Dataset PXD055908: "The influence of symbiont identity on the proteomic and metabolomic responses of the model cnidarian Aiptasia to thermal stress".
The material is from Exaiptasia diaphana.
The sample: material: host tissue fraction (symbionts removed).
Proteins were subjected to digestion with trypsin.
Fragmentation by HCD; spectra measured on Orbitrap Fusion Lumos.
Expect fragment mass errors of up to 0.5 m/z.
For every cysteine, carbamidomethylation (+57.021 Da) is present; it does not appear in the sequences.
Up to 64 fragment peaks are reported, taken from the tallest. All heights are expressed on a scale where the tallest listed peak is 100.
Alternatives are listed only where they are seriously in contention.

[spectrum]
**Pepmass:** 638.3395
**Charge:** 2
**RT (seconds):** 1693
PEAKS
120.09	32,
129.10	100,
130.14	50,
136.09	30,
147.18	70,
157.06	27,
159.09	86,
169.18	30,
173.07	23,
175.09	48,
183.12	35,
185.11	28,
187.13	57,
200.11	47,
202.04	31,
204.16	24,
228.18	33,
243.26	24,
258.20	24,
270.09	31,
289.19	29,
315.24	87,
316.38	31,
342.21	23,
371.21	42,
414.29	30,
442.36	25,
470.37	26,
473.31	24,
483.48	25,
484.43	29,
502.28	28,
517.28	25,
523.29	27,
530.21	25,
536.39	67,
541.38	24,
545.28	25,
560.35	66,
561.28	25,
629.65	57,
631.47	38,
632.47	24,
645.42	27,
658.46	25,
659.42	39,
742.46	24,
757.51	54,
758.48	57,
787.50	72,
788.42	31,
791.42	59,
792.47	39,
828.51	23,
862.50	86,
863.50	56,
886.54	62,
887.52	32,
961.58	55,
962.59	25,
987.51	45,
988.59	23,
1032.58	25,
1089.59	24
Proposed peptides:
  SVQVACASALAAK [secure, 99%]
PTMs: only the fixed ones
Elemental formula: C53H94N16O18S
Precursor mass error: -0.6 ppm
Explained intensity: 48%
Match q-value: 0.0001
Taxon: Exaiptasia diaphana
Measured neutral mass: 1274.664 Da
Peak identities: y1-H2O 129.10, y1 147.18, a2 159.09, b2-H2O 169.18, b2 187.13, y2-H2O 200.11, y3 289.19, b3 315.24, b4 414.29, y5 473.31, y11 2+ 545.28, y6 560.35, y6 isotope 561.28, p-H2O 2+ 629.65, y7 631.47, b6 645.42, y8 791.42, y8 isotope 792.47, y9 862.50, y9 isotope 863.50, y10 961.58, y10 isotope 962.59, b10 987.51, b10 isotope 988.59, y11 1089.59